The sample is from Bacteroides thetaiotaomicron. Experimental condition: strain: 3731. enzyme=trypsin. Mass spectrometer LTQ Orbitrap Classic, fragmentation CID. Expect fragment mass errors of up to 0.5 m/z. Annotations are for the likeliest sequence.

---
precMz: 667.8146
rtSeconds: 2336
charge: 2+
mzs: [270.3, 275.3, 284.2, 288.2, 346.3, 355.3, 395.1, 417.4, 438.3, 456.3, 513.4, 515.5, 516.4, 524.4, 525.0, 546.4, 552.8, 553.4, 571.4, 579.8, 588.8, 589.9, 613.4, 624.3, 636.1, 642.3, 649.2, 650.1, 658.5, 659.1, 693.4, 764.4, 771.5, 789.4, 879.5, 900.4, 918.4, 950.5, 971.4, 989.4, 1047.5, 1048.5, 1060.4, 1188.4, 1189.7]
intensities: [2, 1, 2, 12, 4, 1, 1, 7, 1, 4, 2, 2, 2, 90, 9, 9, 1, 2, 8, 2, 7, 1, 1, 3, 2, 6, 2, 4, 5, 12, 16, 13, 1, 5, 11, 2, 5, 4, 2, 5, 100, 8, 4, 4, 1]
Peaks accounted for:
1047.5 y10
524.4 y10++
693.4 y6
764.4 y7
659.1 precursor-H2O++
288.2 b3
879.5 y8
546.4 y5
571.4 b6
1048.5 y10 iso1
588.8 y11++
417.4 y4
642.3 b7
789.4 b8
918.4 b9
989.4 b10
1060.4 b11
950.5 y9
456.3 b5
346.3 y3
624.3 b7-H2O
971.4 b10-H2O
900.4 b9-H2O
Ranked matches:
1. TGEPADAFEAAQK, probability 0.99
Chemical formula: C57H87N15O22
Calculated mass: 1333.6150 Da
Bond coverage: 10 of 12
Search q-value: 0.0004
From protein: Small ribosomal subunit protein uS14 (rpsN, Q8A489)
Species: Bacteroides thetaiotaomicron
Observed mass: 1333.615 Da
Order not fixed by the main ion series: T1-G2, Q12-K13